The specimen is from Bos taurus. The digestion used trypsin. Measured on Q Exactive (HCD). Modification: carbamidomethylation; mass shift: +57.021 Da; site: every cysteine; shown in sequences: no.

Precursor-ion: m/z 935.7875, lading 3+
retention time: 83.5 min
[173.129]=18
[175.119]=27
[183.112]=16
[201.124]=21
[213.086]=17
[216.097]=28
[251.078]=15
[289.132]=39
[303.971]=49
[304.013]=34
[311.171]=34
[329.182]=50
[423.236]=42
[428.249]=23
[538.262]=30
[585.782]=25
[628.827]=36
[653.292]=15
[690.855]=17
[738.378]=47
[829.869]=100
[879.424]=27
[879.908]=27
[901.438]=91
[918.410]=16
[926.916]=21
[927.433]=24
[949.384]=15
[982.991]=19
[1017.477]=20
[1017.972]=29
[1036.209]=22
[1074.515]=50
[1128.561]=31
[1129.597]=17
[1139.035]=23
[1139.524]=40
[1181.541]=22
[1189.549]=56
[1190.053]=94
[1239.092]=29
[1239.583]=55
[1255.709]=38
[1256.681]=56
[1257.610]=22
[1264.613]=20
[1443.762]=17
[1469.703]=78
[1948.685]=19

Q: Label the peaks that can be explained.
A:
175.119  y1 +R
423.236  y3 +FT
538.262  y4 +D
738.378  y6 +SI
901.438  y7 +Y
1128.561  y9 +NI
1469.703  y12 +PED
879.424  y14++ +CK
1017.477  y16++ +YL
1074.515  y17++ +N
1139.035  y18++ +E
1189.549  y19++ +T
1239.092  y20++ +V
201.124  b2 +LS
329.182  b3 +Q
428.249  b4 +V
927.433  y15-NH3++
183.112  b2-H2O
311.171  b3-H2O
918.410  b8-NH3
173.129  a2
216.097  int. SQ
289.132  int. CK
1017.972  y16++ M+1
1190.053  y19++ M+1
1239.583  y20++ M+1

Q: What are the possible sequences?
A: LSQVTENYLCKPEDNIYSIDFTR
Match confidence: 99%

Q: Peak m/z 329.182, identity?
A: Identity of m/z 329.182: b3 - the first 3 residues (LSQ), charge 1+.